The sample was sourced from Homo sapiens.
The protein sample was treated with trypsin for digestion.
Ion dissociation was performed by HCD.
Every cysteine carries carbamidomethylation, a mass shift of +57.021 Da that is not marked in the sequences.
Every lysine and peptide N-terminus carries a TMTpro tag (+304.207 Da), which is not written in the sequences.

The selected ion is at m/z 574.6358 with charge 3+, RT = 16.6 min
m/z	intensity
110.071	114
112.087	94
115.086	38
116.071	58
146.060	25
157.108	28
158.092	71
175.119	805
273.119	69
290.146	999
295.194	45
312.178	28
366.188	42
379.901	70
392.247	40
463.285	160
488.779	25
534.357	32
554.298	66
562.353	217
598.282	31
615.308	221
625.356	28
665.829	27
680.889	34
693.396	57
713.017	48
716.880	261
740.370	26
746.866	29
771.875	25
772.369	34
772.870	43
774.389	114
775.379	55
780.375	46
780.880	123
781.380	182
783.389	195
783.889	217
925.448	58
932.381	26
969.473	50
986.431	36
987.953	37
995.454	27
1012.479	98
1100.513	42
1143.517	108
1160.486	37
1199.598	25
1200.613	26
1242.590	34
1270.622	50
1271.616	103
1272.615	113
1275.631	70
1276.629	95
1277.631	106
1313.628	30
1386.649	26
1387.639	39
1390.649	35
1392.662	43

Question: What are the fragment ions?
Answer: 175.119 y1, 290.146 y2, 615.308 y5, 665.829 y12²⁺, 392.247 b1, 463.285 b2, 562.353 b3, 693.396 b4, 554.298 b8²⁺, 716.880 b11²⁺, 774.389 b12²⁺, 157.108 y1-H2O, 158.092 y1-NH3, 273.119 y2-NH3, 598.282 y5-NH3, 925.448 y8-NH3, 1012.479 y9-NH3, 1143.517 y10-NH3, 1242.590 y11-NH3, 1313.628 y12-NH3, 534.357 a3, 112.087 imm(R-NH3)

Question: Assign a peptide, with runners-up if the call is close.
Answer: SAVMSGNRPLDDR (confidence 0.99)